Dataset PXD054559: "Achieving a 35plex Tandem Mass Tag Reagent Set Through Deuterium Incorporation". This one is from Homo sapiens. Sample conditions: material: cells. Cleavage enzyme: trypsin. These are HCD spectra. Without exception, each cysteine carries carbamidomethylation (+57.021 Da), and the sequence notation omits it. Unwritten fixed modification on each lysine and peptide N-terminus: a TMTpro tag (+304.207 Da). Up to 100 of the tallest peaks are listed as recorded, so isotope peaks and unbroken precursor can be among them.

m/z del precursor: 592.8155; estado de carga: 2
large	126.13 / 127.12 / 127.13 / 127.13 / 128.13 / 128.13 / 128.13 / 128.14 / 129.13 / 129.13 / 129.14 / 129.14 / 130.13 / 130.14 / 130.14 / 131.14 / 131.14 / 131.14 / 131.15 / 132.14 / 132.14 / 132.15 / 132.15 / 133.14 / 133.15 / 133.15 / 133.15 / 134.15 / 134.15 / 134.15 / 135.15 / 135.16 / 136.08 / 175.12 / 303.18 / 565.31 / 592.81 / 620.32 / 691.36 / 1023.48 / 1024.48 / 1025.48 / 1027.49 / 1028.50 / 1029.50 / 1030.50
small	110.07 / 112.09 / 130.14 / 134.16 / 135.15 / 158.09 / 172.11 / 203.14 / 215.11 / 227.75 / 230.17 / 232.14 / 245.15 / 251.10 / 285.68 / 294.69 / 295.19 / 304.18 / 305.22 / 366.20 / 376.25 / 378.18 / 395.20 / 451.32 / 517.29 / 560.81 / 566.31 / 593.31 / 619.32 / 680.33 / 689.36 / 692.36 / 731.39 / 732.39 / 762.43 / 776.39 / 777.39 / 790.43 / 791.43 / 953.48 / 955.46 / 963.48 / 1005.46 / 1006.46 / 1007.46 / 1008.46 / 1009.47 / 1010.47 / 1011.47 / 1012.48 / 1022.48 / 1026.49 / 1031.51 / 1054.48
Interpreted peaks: 565.31 y5+, 592.81 p++, 136.08 imm. Y, 128.13 reporter, 133.14 reporter, 126.13 reporter, 175.12 y1+, 129.14 reporter, 132.14 reporter, 132.15 reporter, 132.14 reporter, 134.15 reporter, 691.36 b4+, 131.14 reporter, 135.15 reporter, 130.14 reporter, 620.32 b3+, 134.15 reporter, 130.13 reporter, 132.15 reporter, 134.15 reporter, 127.13 reporter, 131.14 reporter, 128.13 reporter, 127.12 reporter, 133.15 reporter, 133.15 reporter, 129.13 reporter, 127.13 reporter, 131.14 reporter, 131.15 reporter, 130.14 reporter, 135.16 reporter, 133.15 reporter, 128.14 reporter, 129.13 reporter, 128.13 reporter, 129.14 reporter, 593.31 p++ 13C, 790.43 b5+, 134.16 reporter, 130.14 reporter, 135.15 reporter, 680.33 y6+, 158.09 y1-NH3+, 378.18 y3-NH3+, 566.31 y5+ 13C, 305.22 tag ion, 215.11 y2-NH3+, 112.09 imm. R-NH3, 395.20 y3+, 232.14 y2+, 692.36 b4+ 13C, 376.25 b1+, 762.43 a5+, 791.43 b5+ 13C, 953.48 b6+
Plausible peptides:
#1 AEDAVYGR (99%)
Modifications: only the fixed ones
Formula: C45[13C]7H82N12[15N]2O17
Calculated monoisotopic mass: 1183.6158 Da
Error: +0.6 ppm
Share of listed intensity explained: 71%
Bonds covered: 7 of 7
Taxon: Homo sapiens
Observed mass: 1183.616 Da
Termini: one end was not made by the enzyme
Order not fixed by the main ion series: none